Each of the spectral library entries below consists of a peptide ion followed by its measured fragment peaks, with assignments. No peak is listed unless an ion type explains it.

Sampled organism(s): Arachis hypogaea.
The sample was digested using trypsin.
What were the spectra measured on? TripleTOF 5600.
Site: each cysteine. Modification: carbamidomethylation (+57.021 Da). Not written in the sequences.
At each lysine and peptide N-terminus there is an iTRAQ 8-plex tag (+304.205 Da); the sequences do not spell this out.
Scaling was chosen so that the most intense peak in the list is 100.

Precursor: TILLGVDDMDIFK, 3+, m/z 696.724
104.0531|9% immonium M
129.1016|15% int. GV-CO
157.0959|10% int. GV
229.1192|9% int. DI
231.0601|11% int. DD
406.2632|29% b1
451.3170|100% y1
491.3482|11% a2
501.3328|13% b2-H2O
519.3400|68% b2
598.3801|99% y2
604.4333|9% a3
632.4249|67% b3
711.4649|15% y3
745.5032|39% b4
802.5314|43% b5
826.4937|36% y4
901.5857|20% b6
1016.6235|9% b7
1131.6611|21% b8
1377.7413|25% b10
Posterior probability: 99%

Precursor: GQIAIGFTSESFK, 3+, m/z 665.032
362.2322|25% b1
451.3218|100% y1
462.2946|37% a2
490.2984|57% b2
598.3853|32% y2
674.4171|26% b4
685.4128|35% y3
787.4929|27% b5
844.5208|49% b6
Posterior probability: 99%